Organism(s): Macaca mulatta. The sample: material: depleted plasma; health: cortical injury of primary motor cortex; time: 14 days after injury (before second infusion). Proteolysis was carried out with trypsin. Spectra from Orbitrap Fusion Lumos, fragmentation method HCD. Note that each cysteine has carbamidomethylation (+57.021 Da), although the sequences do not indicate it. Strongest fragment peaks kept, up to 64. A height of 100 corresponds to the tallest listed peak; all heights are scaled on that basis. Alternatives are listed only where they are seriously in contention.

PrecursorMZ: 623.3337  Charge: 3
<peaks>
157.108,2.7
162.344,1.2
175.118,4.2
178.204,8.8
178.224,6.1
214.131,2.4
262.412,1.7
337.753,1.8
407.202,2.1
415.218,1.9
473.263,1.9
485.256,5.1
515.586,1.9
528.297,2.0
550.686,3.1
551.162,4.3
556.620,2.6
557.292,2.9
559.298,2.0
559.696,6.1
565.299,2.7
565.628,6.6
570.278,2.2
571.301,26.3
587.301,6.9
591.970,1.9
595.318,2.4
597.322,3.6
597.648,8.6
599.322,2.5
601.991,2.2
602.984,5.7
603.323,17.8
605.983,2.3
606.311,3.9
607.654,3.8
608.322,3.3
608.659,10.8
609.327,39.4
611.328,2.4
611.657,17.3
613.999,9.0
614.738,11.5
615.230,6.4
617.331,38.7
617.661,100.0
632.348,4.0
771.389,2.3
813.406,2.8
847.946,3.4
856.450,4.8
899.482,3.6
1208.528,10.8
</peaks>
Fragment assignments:
* 175.118 = y1 +R
* 559.298 = y4 +PTW
* 899.482 = y7 +PSR
* 528.297 = y8^2 +R
* 214.131 = b2 +GR
* 570.278 = b5 +NQN
* 813.406 = b7 +SR
* 407.202 = b7^2
* 485.256 = b8^2 +R
* 157.108 = y1-H2O
* 617.331 = prec-H2O^3
* 617.661 = prec-NH3^3
Sequences that fit:
1. GRNQNSRRPSRPTWR [90%]
PTMs: none
Calculated mass: 1866.9786 Da
Precursor mass error: +0.4 ppm
Intensity explained: 39%
Cleavages seen: 6 of 14